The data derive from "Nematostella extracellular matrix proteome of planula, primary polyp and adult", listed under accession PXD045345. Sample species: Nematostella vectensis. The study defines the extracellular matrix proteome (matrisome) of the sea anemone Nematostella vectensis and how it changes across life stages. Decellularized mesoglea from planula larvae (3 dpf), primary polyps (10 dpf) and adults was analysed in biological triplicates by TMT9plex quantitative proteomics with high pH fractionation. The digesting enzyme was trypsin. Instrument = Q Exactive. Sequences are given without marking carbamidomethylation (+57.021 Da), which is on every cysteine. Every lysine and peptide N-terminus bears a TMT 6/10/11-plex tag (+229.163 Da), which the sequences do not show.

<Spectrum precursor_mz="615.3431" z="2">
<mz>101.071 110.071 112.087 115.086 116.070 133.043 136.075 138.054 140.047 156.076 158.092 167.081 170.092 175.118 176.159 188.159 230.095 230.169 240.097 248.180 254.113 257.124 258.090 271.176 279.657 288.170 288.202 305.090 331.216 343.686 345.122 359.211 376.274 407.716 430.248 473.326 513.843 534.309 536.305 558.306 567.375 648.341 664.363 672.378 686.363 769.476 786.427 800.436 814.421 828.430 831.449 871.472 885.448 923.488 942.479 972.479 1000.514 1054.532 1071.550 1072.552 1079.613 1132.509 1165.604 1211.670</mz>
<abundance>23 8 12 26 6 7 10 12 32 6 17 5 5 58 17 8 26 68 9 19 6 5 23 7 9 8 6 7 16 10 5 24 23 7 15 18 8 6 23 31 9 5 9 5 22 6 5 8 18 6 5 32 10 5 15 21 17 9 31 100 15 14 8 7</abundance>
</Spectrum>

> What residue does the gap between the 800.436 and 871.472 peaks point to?
The two peaks differ by 71.036; this matches alanine (A), residue mass 71.037.

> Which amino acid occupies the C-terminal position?
R, that is, arginine.

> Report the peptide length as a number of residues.
It has 8 residues.

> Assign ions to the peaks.
y1 +R = 175.118 | y2 +L = 288.202 | y5 +QQQ = 672.378 | y6 +Q = 800.436 | y7 +A = 871.472 | b1 +E = 359.211 | b2 +A = 430.248 | b3 +Q = 558.306 | b4 +Q = 686.363 | b5 +Q = 814.421 | b6 +Q = 942.479 | y1-NH3 = 158.092 | y2-NH3 = 271.176 | a1 = 331.216 | a5 = 786.427 | imm Q = 101.071 | imm R-NH3 = 112.087 | intact tag = 230.169

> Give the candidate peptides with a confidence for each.
* EAQQQQLR - secure